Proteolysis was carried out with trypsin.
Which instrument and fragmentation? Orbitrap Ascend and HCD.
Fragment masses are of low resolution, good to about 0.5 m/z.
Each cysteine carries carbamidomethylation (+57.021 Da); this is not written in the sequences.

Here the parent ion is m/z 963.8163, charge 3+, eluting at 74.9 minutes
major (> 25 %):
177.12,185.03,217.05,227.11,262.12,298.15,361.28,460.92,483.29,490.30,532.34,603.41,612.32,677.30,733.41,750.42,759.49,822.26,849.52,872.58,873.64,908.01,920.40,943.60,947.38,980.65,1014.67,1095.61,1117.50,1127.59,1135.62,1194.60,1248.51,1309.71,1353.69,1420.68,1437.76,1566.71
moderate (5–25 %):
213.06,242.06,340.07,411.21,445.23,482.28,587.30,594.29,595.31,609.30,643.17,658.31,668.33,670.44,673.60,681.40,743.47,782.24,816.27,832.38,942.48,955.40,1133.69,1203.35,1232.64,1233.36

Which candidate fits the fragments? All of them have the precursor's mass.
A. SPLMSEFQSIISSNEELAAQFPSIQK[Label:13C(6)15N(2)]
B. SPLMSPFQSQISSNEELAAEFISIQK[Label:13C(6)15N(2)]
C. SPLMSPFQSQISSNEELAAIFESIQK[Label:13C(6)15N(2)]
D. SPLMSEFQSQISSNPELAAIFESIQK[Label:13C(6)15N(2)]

D - SPLMSEFQSQISSNPELAAIFESIQK[Label:13C(6)15N(2)]. The number of matched b and y ions is 7 for A, 10 for B, 11 for C and 16 for D.

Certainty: 99%
Fragment assignments:
  185.03 b2+
  242.06 y4++
  298.15 b3+
  411.21 b4-H2O+
  460.92 b8++
  483.29 y4+
  594.29 y5-H2O+
  612.32 y5+
  668.33 b12++ or y12-H2O++
  677.30 y12++
  759.49 y6+
  872.58 y7+
  920.40 b8+
  942.48 y17++
  943.60 y8+
  1014.67 y9+
  1117.50 b10-H2O+
  1127.59 y10+
  1135.62 b10+
  1248.51 b11+
  1353.69 y12+